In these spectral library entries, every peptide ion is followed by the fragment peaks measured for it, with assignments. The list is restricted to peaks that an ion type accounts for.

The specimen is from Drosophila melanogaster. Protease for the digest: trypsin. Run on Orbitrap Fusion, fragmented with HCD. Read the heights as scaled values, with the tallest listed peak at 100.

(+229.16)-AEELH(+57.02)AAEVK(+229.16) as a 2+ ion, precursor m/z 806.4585
| 230.169 | 76 | [intact tag];
| 266.124 | 17 | [int. H(+57.02)A];
| 273.212 | 9 | [a1];
| 301.207 | 16 | [b1];
| 308.170 | 7 | [int. LH(+57.02)];
| 376.275 | 51 | [y1];
| 402.253 | 11 | [a2];
| 430.250 | 32 | [b2];
| 433.732 | 10 | [b5^2];
| 466.203 | 14 | [int. H(+57.02)AAE];
| 470.774 | 31 | [y6^2];
| 475.344 | 32 | [y2];
| 504.768 | 9 | [b7^2];
| 531.297 | 25 | [a3];
| 559.293 | 100 | [b3];
| 569.293 | 7 | [b8^2];
| 604.387 | 16 | [y3];
| 644.382 | 22 | [a4];
| 672.376 | 95 | [b4];
| 675.425 | 50 | [y4];
| 746.460 | 61 | [y5];
| 797.450 | 10 | [parent-H2O^2];
| 838.460 | 34 | [a5];
| 866.456 | 50 | [b5];
| 937.492 | 44 | [b6];
| 940.539 | 40 | [y6];
| 1008.534 | 19 | [b7];
| 1053.629 | 12 | [y7];
| 1109.573 | 7 | [a8];
| 1137.576 | 39 | [b8];
| 1236.638 | 14 | [b9];
| 1311.718 | 13 | [y9]
Posterior probability: 90%

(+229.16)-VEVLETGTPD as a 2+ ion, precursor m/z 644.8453
| 159.076 | 5 | [int. TG];
| 213.087 | 5 | [y2-H2O];
| 230.170 | 19 | [intact tag];
| 231.097 | 100 | [y2];
| 301.243 | 6 | [a1];
| 329.238 | 9 | [b1];
| 458.281 | 29 | [b2];
| 529.354 | 7 | [a3];
| 557.349 | 48 | [b3];
| 670.433 | 31 | [b4];
| 771.481 | 11 | [a5];
| 799.474 | 26 | [b5];
| 900.523 | 14 | [b6];
| 939.532 | 5 | [b7-H2O];
| 957.543 | 14 | [b7];
| 1040.577 | 4 | [b8-H2O]
Posterior probability: 99%

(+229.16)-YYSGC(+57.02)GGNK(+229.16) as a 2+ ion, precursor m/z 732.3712
| 133.043 | 1 | [imm(C(cam))];
| 136.075 | 3 | [imm(Y)];
| 230.169 | 100 | [intact tag];
| 365.238 | 16 | [a1];
| 376.275 | 9 | [y1];
| 393.233 | 33 | [b1];
| 490.318 | 5 | [y2];
| 528.301 | 8 | [a2];
| 547.339 | 5 | [y3];
| 556.296 | 13 | [b2];
| 604.360 | 11 | [y4];
| 615.333 | 3 | [a3];
| 643.328 | 10 | [b3];
| 700.348 | 5 | [b4];
| 723.365 | 2 | [parent-H2O^2];
| 723.854 | 3 | [parent-NH3^2];
| 764.390 | 7 | [y5];
| 821.413 | 14 | [y6];
| 832.387 | 9 | [a5];
| 860.381 | 5 | [b5];
| 890.427 | 1 | [y7-H2O];
| 908.445 | 21 | [y7];
| 917.398 | 5 | [b6];
| 974.417 | 3 | [b7];
| 1053.497 | 2 | [y8-H2O];
| 1054.481 | 1 | [y8-NH3];
| 1060.463 | 2 | [a8];
| 1071.507 | 20 | [y8];
| 1088.466 | 6 | [b8]
Posterior probability: 99%

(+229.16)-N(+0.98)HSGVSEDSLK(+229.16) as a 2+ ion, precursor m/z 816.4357
| 230.170 | 52 | [intact tag];
| 345.197 | 100 | [b1];
| 376.274 | 38 | [y1];
| 482.255 | 12 | [b2];
| 576.391 | 37 | [y3];
| 626.310 | 9 | [b4];
| 725.373 | 16 | [b5];
| 807.429 | 12 | [parent-H2O^2];
| 907.492 | 15 | [y6];
| 1056.479 | 16 | [b8];
| 1063.578 | 19 | [y8];
| 1150.608 | 16 | [y9];
| 1287.670 | 32 | [y10]
Posterior probability: 99%

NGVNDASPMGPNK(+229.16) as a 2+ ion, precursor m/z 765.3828
| 144.077 | 12 | [a2];
| 157.097 | 6 | [int. GV];
| 172.071 | 43 | [b2];
| 201.105 | 8 | [int. PM-CO];
| 202.082 | 3 | [int. ND-CO];
| 212.103 | 7 | [int. PN];
| 229.100 | 4 | [int. PM];
| 230.077 | 17 | [int. ND];
| 230.170 | 35 | [intact tag];
| 243.145 | 3 | [a3];
| 253.129 | 4 | [b3-H2O];
| 254.113 | 10 | [b3-NH3];
| 271.139 | 27 | [b3];
| 286.122 | 4 | [int. PMG];
| 301.114 | 10 | [int. NDA];
| 329.145 | 3 | [int. VND];
| 368.156 | 3 | [b4-NH3];
| 376.275 | 21 | [y1];
| 385.182 | 3 | [b4];
| 386.166 | 4 | [int. GVND];
| 388.146 | 3 | [int. NDAS];
| 436.746 | 7 | [y6^2];
| 473.292 | 3 | [y2-NH3];
| 482.199 | 3 | [b5-H2O];
| 483.183 | 5 | [b5-NH3];
| 490.318 | 7 | [y2];
| 500.209 | 2 | [b5];
| 554.220 | 3 | [b6-NH3];
| 587.371 | 44 | [y3];
| 627.365 | 3 | [y4-NH3];
| 644.392 | 82 | [y4];
| 775.432 | 25 | [y5];
| 855.458 | 5 | [y6-NH3];
| 872.485 | 100 | [y6];
| 959.517 | 28 | [y7];
| 1030.554 | 9 | [y8];
| 1145.581 | 5 | [y9];
| 1259.624 | 6 | [y10]
Posterior probability: 99%